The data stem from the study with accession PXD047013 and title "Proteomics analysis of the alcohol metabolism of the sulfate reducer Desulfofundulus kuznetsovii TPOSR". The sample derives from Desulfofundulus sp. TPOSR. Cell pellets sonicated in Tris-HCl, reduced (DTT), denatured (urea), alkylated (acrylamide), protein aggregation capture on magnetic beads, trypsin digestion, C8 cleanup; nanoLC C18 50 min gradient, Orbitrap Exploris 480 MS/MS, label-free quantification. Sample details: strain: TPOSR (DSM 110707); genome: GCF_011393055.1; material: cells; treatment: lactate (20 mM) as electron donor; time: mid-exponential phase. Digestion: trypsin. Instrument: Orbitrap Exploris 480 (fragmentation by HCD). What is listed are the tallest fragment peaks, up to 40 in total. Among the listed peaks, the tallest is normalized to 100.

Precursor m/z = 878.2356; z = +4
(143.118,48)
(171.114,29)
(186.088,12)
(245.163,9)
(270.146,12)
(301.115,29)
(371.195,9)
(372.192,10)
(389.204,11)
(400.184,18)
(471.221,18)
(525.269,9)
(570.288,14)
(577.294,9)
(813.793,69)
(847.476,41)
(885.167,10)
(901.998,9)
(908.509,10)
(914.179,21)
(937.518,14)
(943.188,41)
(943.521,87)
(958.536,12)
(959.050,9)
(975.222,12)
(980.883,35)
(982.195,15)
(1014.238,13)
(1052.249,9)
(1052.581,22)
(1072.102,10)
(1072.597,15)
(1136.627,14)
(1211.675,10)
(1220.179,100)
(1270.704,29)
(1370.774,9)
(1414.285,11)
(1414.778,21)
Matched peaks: 577.29 = y6, 902.00 = y17++, 958.54 = y18++, 1072.10 = y20++, 1220.18 = y23++, 813.79 = y23+++, 1270.70 = y24++, 847.48 = y24+++, 885.17 = y25+++, 1370.77 = y26++, 914.18 = y26+++, 1414.29 = y27++, 943.19 = y27+++, 980.88 = y28+++, 1052.25 = y30+++, 171.11 = b2, 471.22 = b5, 570.29 = b6, 1211.68 = y23-NH3++, 143.12 = a2, 186.09 = internal GQ, 270.15 = internal TPA, 301.12 = internal GQD, 371.20 = internal ELAG, 389.20 = internal SSLT, 400.18 = internal VGQD, 943.52 = y27+++ isotope, 1052.58 = y30+++ isotope, 1072.60 = y20++ isotope, 1414.78 = y27++ isotope
Sequence: AVGQDVLSSLTPAQQVIKIVRDELAGLMGGTQSK
Confidence: 90%
Modifications: none; Chemical formula: C151H261N43O50S; Monoisotopic mass: 3508.8923 Da; Bonds covered: 13 of 33; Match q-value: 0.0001; Protein: Signal recognition particle protein (ffh, A0A1M6KU80); Protein positions: 51-84; Observed mass: 3508.913 Da; Order not shown by the fragments: A1-V2, G3-Q4, P12-Q14, Q15-V16, K18-M28, G29-K34